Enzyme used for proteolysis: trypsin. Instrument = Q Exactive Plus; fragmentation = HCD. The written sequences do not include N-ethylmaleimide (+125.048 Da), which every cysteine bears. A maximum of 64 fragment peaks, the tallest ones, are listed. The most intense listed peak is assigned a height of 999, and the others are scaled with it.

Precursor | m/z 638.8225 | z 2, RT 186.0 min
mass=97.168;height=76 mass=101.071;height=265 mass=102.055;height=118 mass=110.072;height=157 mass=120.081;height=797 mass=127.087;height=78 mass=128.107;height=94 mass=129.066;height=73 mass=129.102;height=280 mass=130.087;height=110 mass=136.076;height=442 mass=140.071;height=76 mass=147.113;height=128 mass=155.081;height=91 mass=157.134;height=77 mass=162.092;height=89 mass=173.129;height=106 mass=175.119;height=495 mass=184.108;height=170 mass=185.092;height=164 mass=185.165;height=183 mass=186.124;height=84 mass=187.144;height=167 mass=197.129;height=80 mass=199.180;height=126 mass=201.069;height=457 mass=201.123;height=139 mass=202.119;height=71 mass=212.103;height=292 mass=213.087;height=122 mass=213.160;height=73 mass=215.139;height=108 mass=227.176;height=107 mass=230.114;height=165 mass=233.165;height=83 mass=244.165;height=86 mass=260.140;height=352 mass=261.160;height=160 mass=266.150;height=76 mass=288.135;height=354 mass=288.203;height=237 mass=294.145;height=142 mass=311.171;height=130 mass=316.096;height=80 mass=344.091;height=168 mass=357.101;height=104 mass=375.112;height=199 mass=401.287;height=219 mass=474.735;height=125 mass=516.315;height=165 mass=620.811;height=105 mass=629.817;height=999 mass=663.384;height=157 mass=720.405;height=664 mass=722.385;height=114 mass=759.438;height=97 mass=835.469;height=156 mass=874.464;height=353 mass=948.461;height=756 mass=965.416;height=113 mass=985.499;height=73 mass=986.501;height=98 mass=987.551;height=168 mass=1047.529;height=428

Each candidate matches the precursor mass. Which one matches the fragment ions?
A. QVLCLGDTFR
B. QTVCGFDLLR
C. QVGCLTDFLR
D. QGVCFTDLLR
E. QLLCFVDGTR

Best fit: B

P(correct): 99%
Peak annotations: 101.071 is a1, 120.081 is imm. F, 173.129 is int. TV-CO, 175.119 is y1, 199.180 is int. LL-CO, 201.123 is int. TV, 202.119 is a2, 212.103 is b2-H2O, 213.087 is b2-NH3, 227.176 is int. LL, 230.114 is b2, 288.203 is y2, 311.171 is b3-H2O, 401.287 is y3, 474.735 is y7++, 516.315 is y4, 629.817 is precursor-H2O++, 663.384 is y5, 720.405 is y6, 948.461 is y7, 1047.529 is y8